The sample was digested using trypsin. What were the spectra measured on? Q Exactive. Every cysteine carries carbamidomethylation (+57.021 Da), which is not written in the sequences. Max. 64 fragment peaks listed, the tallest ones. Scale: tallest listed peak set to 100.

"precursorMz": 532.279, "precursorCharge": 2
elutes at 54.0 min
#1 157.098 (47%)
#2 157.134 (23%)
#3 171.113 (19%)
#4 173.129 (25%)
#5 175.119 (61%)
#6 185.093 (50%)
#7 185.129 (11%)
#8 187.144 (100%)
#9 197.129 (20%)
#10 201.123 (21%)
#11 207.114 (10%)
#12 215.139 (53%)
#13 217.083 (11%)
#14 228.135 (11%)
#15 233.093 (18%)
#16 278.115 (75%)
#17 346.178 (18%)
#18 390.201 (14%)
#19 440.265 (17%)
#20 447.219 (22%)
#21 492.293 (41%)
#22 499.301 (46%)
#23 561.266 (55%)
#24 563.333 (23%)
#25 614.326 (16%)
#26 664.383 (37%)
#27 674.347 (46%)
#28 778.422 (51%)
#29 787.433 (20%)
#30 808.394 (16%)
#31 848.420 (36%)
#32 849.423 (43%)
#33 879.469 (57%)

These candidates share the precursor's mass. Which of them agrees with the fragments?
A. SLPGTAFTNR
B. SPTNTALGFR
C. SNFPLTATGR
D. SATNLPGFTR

SPTNTALGFR, choice B.

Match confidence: 0.99
Fragment annotation: y1 = 175.119, y8 = 879.469, y7 = 778.422, b2 = 185.093, a2 = 157.098, y4 = 492.293, y6 = 664.383, y5 = 563.333